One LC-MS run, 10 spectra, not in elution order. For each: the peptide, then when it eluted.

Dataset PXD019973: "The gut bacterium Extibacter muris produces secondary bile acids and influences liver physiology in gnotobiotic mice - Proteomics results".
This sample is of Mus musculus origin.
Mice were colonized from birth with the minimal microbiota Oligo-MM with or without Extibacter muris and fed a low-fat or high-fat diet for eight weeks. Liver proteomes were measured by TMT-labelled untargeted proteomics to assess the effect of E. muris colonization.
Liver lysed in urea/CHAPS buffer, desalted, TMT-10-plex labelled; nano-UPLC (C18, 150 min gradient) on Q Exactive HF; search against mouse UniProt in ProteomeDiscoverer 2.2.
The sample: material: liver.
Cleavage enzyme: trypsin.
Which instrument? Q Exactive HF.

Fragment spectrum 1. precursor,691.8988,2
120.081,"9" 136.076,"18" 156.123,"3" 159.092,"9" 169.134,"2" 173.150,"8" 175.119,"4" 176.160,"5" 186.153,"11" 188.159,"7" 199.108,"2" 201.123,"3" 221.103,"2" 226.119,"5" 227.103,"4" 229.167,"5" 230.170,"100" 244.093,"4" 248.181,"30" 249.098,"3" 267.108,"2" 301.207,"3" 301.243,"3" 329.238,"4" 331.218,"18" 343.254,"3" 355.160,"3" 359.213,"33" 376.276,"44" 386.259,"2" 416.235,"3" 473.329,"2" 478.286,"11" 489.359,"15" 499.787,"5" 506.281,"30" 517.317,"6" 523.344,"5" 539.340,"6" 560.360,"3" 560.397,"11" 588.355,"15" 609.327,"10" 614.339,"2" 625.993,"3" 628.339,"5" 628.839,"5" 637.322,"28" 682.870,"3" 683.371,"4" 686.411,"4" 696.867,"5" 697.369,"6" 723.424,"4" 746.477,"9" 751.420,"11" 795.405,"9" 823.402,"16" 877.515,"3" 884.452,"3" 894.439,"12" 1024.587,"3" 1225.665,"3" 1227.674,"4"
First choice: [+229.1629]-EFMWALK[+229.1629] (confidence 99%)
Peaks accounted for: 230.170 is tag ion, 376.276 is y1+, 359.213 is b1+, 506.281 is b2+, 637.322 is b3+, 331.218 is a1+, 823.402 is b4+, 489.359 is y2+, 894.439 is b5+, 560.397 is y3+, 478.286 is a2+, 609.327 is a3+, 159.092 is imm(W), 795.405 is a4+, 120.081 is imm(F), 746.477 is y4+, 1024.587 is y6+, 877.515 is y5+
RT: 89.4 min

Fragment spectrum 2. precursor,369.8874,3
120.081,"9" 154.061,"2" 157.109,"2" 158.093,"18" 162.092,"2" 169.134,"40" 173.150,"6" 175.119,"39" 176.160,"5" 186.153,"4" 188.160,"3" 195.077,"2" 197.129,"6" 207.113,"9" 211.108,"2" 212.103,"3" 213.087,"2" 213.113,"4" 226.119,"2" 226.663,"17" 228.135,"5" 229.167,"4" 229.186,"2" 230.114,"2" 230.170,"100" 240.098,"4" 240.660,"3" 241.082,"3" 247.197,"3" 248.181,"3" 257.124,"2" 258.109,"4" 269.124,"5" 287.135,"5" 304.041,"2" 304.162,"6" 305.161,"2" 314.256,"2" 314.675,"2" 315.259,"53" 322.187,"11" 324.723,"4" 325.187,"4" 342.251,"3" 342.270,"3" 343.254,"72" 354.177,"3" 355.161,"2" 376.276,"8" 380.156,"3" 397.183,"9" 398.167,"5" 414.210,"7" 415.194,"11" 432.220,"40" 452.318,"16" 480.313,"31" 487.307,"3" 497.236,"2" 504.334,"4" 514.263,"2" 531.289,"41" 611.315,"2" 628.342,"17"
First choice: [+229.1629]-IHPVQER (confidence 85%) or [+229.1629]-LHPVQER (confidence 10%)
Mass alone cannot separate the I and L versions.
Peaks accounted for for the first candidate: 230.170 is tag ion, 343.254 is b1+, 315.259 is a1+, 531.289 is y4+, 432.220 is y3+, 169.134 is int. PV-CO, 175.119 is y1+, 480.313 is b2+, 158.093 is y1-NH3+, 628.342 is y5+, 452.318 is a2+, 415.194 is y3-NH3+, 414.210 is y3-H2O+, 197.129 is int. PV, 304.162 is y2+, 287.135 is y2-NH3+, 228.135 is int. VQ, 240.098 is int. QE-H2O, 258.109 is int. QE, 325.187 is int. PVQ, 240.660 is b2++, 611.315 is y5-NH3+, 514.263 is y4-NH3+, 230.114 is int. QE-CO, 157.109 is y1-H2O+, 314.675 is y5++
RT: 23.3 min

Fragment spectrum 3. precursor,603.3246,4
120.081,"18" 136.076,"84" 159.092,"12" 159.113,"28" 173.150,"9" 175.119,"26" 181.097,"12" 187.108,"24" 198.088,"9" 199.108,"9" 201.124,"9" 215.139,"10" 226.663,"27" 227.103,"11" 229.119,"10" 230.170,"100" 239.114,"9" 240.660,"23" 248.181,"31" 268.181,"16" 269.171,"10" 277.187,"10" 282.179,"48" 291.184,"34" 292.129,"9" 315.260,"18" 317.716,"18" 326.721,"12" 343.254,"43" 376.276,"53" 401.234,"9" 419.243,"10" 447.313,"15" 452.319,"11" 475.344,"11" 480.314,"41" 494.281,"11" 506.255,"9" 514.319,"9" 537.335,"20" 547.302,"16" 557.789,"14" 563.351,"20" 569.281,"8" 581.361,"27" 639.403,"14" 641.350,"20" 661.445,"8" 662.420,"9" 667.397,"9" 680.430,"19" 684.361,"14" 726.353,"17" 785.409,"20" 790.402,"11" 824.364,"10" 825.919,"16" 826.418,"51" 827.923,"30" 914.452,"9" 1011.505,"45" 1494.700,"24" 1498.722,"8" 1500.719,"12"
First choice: [+229.1629]-LHTVYQSVELPETHQMLR (confidence 99%)
Peaks accounted for: 230.170 is tag ion, 136.076 is imm(Y), 282.179 is b3-H2O++, 1011.505 is y8+, 343.254 is b1+, 480.314 is b2+, 291.184 is b3++, 159.113 is int. SV-CO, 581.361 is b3+, 175.119 is y1+, 187.108 is int. SV, 240.660 is b2++, 785.409 is y6+, 563.351 is b3-H2O+, 680.430 is b4+, 315.260 is a1+, 547.302 is y4+, 684.361 is y5+, 227.103 is int. PE, 452.319 is a2+, 229.119 is int. VE, 419.243 is y3+, 662.420 is b4-H2O+, 401.234 is y3-H2O+, 506.255 is y8++, 199.108 is int. PE-CO, 201.124 is int. TV, 914.452 is y7+, 239.114 is int. HT, 292.129 is int. YQ
RT: 64.4 min

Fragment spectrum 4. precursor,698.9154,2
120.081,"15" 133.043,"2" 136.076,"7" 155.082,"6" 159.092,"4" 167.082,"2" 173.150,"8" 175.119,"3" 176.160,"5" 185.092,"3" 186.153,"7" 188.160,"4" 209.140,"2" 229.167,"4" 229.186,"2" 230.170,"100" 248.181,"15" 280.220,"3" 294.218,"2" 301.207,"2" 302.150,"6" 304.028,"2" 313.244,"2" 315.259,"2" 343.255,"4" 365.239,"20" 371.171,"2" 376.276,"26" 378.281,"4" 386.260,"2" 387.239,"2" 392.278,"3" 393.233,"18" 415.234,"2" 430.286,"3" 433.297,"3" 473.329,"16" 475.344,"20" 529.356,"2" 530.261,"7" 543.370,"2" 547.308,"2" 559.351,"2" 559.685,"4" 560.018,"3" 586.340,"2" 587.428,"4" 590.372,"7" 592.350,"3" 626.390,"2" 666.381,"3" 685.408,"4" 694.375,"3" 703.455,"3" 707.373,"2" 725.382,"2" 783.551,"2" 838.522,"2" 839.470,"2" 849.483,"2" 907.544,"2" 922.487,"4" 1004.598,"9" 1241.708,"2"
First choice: [+229.1629]-YPGFIDVK[+229.1629] (confidence 99%)
Peaks accounted for: 230.170 is tag ion, 376.276 is y1+, 365.239 is a1+, 475.344 is y2+, 393.233 is b1+, 120.081 is imm(F), 1004.598 is y7+, 590.372 is y3+, 136.076 is imm(Y), 530.261 is int. PGFID, 302.150 is int. PGF, 922.487 is b6+, 694.375 is b4+, 703.455 is y4+, 666.381 is a4+, 907.544 is y6+, 547.308 is b3+, 415.234 is int. PGFI
RT: 75.9 min

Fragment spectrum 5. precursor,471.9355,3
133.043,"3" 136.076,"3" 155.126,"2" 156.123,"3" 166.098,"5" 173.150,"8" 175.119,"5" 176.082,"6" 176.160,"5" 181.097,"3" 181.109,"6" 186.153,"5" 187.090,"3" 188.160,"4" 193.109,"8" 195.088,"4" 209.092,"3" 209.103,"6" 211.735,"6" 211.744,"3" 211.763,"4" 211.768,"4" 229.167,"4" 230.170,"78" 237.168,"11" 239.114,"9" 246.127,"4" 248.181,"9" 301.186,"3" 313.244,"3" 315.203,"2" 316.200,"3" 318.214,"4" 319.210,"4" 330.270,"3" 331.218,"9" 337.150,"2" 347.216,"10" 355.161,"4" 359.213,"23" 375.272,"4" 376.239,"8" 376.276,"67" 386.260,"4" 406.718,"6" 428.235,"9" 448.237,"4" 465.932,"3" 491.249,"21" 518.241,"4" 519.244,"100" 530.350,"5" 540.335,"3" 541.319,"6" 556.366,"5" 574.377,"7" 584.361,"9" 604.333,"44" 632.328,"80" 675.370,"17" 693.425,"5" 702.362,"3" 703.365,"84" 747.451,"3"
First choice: [+229.1629]-EC[+57.0215]LAHTPK[+229.1629] (confidence 99%)
Peaks accounted for: 519.244 is b2+, 703.365 is b4+, 632.328 is b3+, 230.170 is tag ion, 376.276 is y1+, 604.333 is a3+, 359.213 is b1+, 491.249 is a2+, 675.370 is a4+, 237.168 is y2++, 347.216 is y4-H2O++, 239.114 is int. HT, 331.218 is a1+, 574.377 is y3+, 181.109 is int. AH-CO, 209.103 is int. AH, 693.425 is y4-H2O+, 556.366 is y3-H2O+, 133.043 is imm(C(cam)), 465.932 is p-H2O+++
RT: 34.6 min

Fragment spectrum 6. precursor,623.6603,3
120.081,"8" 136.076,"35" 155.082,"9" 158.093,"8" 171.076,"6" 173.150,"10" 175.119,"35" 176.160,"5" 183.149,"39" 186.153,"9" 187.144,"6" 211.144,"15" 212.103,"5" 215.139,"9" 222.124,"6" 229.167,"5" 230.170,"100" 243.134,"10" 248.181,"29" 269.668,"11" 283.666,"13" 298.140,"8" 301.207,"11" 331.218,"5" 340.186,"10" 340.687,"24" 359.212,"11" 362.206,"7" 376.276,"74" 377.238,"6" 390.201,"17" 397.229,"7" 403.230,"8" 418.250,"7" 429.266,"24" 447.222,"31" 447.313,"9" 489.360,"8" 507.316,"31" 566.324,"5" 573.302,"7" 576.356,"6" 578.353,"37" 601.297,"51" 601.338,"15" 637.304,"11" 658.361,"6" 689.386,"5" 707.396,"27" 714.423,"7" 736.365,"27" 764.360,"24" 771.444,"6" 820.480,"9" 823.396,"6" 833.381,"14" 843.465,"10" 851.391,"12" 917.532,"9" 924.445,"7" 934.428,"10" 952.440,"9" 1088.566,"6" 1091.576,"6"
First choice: [+229.1629]-C[+57.0215]GPGYSTPLEAMK[+229.1629] (confidence 99%)
Peaks accounted for: 230.170 is tag ion, 376.276 is y1+, 601.297 is b4+, 183.149 is int. PL-CO, 578.353 is y3+, 136.076 is imm(Y), 507.316 is y2+, 447.222 is b2+, 707.396 is y4+, 736.365 is a5+, 764.360 is b5+, 390.201 is b1+, 211.144 is int. PL, 833.381 is b6-H2O+, 851.391 is b6+, 934.428 is b7-H2O+, 340.186 is int. PLE, 243.134 is int. LE, 917.532 is y6+, 820.480 is y5+, 952.440 is b7+, 155.082 is int. GP, 215.139 is int. LE-CO, 573.302 is a4+, 362.206 is a1+, 924.445 is a7+, 823.396 is a6+, 689.386 is y4-H2O+, 212.103 is int. GPG
RT: 68.4 min

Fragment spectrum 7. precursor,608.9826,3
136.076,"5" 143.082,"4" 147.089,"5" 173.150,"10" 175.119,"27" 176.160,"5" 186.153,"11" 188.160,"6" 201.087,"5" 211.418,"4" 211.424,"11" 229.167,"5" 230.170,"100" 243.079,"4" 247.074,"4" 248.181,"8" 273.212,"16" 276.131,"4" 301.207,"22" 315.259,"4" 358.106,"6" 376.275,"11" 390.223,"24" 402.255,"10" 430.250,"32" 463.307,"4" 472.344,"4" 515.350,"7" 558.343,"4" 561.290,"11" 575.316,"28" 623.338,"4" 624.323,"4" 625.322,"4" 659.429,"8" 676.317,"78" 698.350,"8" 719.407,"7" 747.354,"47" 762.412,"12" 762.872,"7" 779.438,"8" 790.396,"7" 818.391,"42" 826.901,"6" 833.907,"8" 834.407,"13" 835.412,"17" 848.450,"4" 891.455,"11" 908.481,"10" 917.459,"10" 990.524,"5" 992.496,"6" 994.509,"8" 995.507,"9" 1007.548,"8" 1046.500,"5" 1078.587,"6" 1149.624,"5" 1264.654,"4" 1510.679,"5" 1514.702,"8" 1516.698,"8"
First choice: [+229.1629]-AEMDAAVESC[+57.0215]K[+229.1629]R (confidence 99%)
Peaks accounted for: 230.170 is tag ion, 676.317 is b4+, 747.354 is b5+, 818.391 is b6+, 430.250 is b2+, 575.316 is y8++, 175.119 is y1+, 390.223 is y4++, 301.207 is b1+, 273.212 is a1+, 762.412 is y4-NH3+, 561.290 is b3+, 891.455 is y5-NH3+, 402.255 is a2+, 917.459 is b7+, 908.481 is y5+, 1007.548 is y6+, 698.350 is y10++, 779.438 is y4+, 515.350 is y2-NH3+, 790.396 is a6+, 762.872 is y11++, 1078.587 is y7+, 990.524 is y6-NH3+, 1046.500 is b8+, 1149.624 is y8+, 1264.654 is y9+, 247.074 is int. MD, 143.082 is int. AA
RT: 45.5 min

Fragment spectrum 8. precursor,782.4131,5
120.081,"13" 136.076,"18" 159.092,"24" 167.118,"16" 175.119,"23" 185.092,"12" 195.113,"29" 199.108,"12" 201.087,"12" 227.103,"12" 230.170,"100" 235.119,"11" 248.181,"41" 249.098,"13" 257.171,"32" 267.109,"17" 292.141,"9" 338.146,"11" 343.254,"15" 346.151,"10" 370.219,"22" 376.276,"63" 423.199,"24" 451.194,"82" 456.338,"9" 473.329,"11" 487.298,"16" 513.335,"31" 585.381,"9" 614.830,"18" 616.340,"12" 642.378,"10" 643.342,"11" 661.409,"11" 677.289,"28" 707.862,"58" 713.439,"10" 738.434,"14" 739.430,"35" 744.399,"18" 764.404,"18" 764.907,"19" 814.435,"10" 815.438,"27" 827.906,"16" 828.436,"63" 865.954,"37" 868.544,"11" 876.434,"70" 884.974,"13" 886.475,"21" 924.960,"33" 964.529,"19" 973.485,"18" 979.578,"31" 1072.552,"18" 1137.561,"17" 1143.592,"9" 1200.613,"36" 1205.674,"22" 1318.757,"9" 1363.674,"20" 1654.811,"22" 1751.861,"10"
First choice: [+42.0106]-AAEHPEPPK[+229.1629]GELQLPPPPPPGHYGAWAAQELQAR (confidence 90%)
Peaks accounted for: 230.170 is tag ion, 451.194 is b4+, 876.434 is y16++, 828.436 is b13++, 707.862 is b11++, 1200.613 is y11+, 924.960 is y17++, 195.113 is int. PP, 677.289 is b6+, 815.438 is y7+, 159.092 is imm(W), 423.199 is a4+, 175.119 is y1+, 1654.811 is y15+, 886.475 is y8+, 1363.674 is y12+, 764.907 is b12++ isotope, 764.404 is b12++, 744.399 is y6+, 973.485 is y18++, 1072.552 is y9+, 614.830 is b9++, 136.076 is imm(Y), 267.109 is int. EH, 487.298 is y4+, 167.118 is int. PP-CO, 827.906 is y15++, 738.434 is int. PPK[+229.1629]GE, 249.098 is int. EH-H2O, 884.974 is b14++, 199.108 is int. PE-CO, 616.340 is y5+, 201.087 is int. AE, 227.103 is int. PE, 185.092 is b2+, 338.146 is int. AEH, 643.342 is b10++, 235.119 is int. HP, 1751.861 is y16+, 292.141 is int. PGH, 1143.592 is y10+
Probable second peptide in the scan: [+229.1629]-LLEQWEK[+229.1629]DDDIEEGDLPEHK[+229.1629] [z=4] - 376.276 is y1+, 456.338 is b2+, 513.335 is y2+, 585.381 is b3+, 642.378 is y3+, 713.439 is b4+, 739.430 is y4+
RT: 79.5 min

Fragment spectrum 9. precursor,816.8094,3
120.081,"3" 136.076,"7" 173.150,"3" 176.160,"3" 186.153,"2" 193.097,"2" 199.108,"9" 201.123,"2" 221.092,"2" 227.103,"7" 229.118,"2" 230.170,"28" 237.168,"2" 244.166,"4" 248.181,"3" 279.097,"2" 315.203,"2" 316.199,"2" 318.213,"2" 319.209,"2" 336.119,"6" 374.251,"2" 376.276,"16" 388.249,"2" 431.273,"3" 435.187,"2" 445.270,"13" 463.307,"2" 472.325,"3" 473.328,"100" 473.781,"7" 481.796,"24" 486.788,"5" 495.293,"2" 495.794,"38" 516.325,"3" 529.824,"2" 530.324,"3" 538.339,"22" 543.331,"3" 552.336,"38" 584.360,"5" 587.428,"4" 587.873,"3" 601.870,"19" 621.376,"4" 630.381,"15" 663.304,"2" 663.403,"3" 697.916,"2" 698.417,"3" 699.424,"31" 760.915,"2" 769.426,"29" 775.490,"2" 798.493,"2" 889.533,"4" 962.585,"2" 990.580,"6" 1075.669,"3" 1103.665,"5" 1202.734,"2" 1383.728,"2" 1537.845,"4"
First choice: [+229.1629]-K[+229.1629]GMNTLVGYDLVPEPK[+229.1629] (confidence 99%)
Peaks accounted for: 473.328 is y2+, 495.794 is b5++, 552.336 is b6++, 699.424 is y4+, 769.426 is b10++, 230.170 is tag ion, 601.870 is b7++, 376.276 is y1+, 630.381 is b8++, 445.270 is b4++, 199.108 is int. PE-CO, 136.076 is imm(Y), 227.103 is int. PE, 336.119 is int. GYD, 990.580 is b5+, 1103.665 is b6+, 584.360 is y3-H2O+, 486.788 is b5-H2O++, 889.533 is b4+, 587.428 is b1+, 621.376 is b8-H2O++, 1537.845 is b10+, 543.331 is b6-H2O++, 1075.669 is a6+, 193.097 is int. GY-CO, 962.585 is a5+, 237.168 is y2++, 201.123 is int. DL-CO, 279.097 is int. YD, 798.493 is y5+, 1202.734 is b7+, 388.249 is b3++, 435.187 is int. VGYD, 760.915 is b10-NH3++, 229.118 is int. DL, 221.092 is int. GY, 775.490 is b3+
RT: 78.6 min

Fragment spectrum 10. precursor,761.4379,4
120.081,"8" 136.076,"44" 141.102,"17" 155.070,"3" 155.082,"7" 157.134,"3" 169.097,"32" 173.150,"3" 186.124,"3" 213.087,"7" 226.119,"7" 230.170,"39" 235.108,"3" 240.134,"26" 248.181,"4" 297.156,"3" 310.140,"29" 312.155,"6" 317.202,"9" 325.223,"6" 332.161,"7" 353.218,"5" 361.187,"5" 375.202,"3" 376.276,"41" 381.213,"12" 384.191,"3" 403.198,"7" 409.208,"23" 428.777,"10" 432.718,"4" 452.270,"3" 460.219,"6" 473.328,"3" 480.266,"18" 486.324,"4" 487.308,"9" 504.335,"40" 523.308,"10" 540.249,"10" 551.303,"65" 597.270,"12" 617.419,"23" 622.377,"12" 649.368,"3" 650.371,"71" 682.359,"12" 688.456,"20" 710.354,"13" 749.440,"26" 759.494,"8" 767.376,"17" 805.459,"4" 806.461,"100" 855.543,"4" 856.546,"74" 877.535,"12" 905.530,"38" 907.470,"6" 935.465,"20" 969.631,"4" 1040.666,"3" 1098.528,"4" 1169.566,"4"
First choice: [+229.1629]-SYAVVGVPPDVMGIGPAYAIPAALQK[+229.1629] (confidence 90%)
Peaks accounted for: 806.461 is b6+, 856.546 is y6+, 650.371 is b4+, 551.303 is b3+, 136.076 is imm(Y), 376.276 is y1+, 504.335 is y2+, 230.170 is tag ion, 905.530 is b7+, 169.097 is int. PA, 310.140 is int. PPD, 749.440 is b5+, 240.134 is int. PAA, 617.419 is y3+, 409.208 is int. VPPD, 688.456 is y4+, 480.266 is b2+, 141.102 is int. PA-CO, 597.270 is int. PPDVMG, 622.377 is a4+, 877.535 is a7+, 523.308 is a3+, 428.777 is y6++, 540.249 is int. PPDVM, 487.308 is y2-NH3+, 317.202 is b1+, 759.494 is y5+, 226.119 is int. GPA, 403.198 is int. PAYA, 332.161 is int. PAY, 155.082 is int. GP, 213.087 is int. PD, 312.155 is int. PDV, 353.218 is int. VGVP, 486.324 is y2-H2O+, 969.631 is y7+, 452.270 is a2+, 235.108 is int. YA, 1040.666 is y8+
RT: 108.9 min